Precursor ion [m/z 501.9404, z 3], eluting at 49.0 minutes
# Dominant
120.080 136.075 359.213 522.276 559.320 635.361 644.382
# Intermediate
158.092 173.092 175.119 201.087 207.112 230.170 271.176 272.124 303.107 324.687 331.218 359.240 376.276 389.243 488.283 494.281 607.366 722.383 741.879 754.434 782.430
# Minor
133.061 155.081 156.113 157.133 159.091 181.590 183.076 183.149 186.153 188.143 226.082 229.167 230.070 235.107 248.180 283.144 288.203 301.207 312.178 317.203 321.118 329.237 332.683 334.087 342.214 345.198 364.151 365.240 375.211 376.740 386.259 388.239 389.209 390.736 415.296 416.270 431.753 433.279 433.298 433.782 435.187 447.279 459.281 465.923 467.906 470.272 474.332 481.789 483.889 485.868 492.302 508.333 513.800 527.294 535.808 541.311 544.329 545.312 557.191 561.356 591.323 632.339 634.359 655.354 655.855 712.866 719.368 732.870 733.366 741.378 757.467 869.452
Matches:
1. (tmt)-EYLFYAEALR 0.99
PTMs: a TMT 6/10/11-plex tag on the N-terminus
Elemental formula: C69[13C]4H107N14[15N]O19
Error: +1.4 ppm
Intensity explained: 69%
Bond coverage: 9 of 9
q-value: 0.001
Measured neutral mass: 1502.799 Da
Interpreted peaks:
* 120.080 = Imm-F
* 136.075 = Imm-Y
* 158.092 = y1-NH3
* 173.092 = internal AE-CO
* 175.119 = y1
* 183.076 = internal AE-H2O
* 201.087 = internal AE
* 207.112 = internal YA-CO
* 230.170 = whole tag
* 235.107 = internal YA
* 271.176 = y2-NH3
* 272.124 = internal AEA
* 288.203 = y2
* 331.218 = a1
* 342.214 = y3-NH3
* 359.213 = b1
* 359.240 = y3
* 364.151 = internal YAE
* 435.187 = internal YAEA
* 470.272 = y4-H2O
* 488.283 = y4
* 494.281 = a2
* 522.276 = b2
* 541.311 = y5-H2O
* 559.320 = y5
* 607.366 = a3
* 635.361 = b3
* 722.383 = y6
* 754.434 = a4
* 782.430 = b4
* 869.452 = y7

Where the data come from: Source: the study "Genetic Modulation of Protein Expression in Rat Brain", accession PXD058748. Sample: Rattus norvegicus. Conditions of this sample: material: whole brain. The sample was digested using trypsin. Measured on Orbitrap Fusion (HCD).